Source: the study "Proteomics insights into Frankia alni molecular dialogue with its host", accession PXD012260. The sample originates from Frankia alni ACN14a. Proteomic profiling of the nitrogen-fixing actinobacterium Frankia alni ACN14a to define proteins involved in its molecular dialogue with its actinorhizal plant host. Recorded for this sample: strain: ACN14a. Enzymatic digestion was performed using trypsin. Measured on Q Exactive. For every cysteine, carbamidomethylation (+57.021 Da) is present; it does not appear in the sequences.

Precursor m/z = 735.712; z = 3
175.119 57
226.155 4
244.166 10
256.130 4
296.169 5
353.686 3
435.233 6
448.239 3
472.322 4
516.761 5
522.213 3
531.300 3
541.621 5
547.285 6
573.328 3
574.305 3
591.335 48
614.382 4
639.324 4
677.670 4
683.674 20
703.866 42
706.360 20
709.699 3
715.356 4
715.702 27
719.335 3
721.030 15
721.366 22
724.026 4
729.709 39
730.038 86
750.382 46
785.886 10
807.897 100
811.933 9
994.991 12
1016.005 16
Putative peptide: TTAPPDRRPTPPPDDPYRR
Match confidence: good
Calculated monoisotopic mass: 2204.1087 Da | Organism: Frankia alni | Precursor neutral mass: 2204.114 Da | Order taken from the database: T1-D6, P9-T10, P11-D14, P16-R18
Explained peaks:
- 175.12: y1
- 256.13: b3-H2O
- 296.17: y4(2+)
- 353.69: y5(2+)
- 448.24: b8(2+)
- 547.29: b10(2+)
- 573.33: y4-H2O
- 574.31: y4-NH3
- 591.34: y4
- 706.36: y5
- 721.37: b7-H2O
- 729.71: p-H2O(3+)
- 730.04: p-NH3(3+)
- 750.38: b14(2+)
- 807.90: b15(2+)
- 811.93: y13(2+)
- 1016.01: b18(2+)